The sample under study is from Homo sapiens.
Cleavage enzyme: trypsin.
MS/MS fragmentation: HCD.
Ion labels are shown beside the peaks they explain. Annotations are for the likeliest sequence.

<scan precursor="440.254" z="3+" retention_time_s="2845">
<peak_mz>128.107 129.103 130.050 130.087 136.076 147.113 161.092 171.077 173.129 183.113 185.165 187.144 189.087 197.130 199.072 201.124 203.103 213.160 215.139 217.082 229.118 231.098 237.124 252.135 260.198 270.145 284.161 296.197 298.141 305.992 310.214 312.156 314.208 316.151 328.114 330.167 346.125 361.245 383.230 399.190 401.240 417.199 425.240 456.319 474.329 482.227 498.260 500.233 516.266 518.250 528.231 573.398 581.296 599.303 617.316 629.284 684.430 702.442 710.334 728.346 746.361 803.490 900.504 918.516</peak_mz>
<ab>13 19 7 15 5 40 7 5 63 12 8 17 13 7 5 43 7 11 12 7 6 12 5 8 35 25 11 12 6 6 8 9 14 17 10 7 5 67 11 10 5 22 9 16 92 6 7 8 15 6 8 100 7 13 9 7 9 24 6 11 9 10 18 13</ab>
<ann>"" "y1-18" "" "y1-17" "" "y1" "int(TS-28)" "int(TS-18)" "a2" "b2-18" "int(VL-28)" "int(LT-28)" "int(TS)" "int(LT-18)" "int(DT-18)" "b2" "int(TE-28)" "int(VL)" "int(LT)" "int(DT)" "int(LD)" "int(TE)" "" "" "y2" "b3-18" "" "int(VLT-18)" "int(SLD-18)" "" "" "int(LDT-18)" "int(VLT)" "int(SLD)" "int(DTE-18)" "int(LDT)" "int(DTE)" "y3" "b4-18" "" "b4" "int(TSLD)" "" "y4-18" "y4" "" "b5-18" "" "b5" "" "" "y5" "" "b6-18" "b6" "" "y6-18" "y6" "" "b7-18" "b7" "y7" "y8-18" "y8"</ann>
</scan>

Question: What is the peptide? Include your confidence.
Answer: VTSLDTEVLTIK
Reliability: 0.99

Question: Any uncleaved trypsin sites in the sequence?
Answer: None present.

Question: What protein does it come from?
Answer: P3 protein (SLC10A3, P09131), residues 107 to 118.

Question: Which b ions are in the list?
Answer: b2, b4, b5, b6 and b7.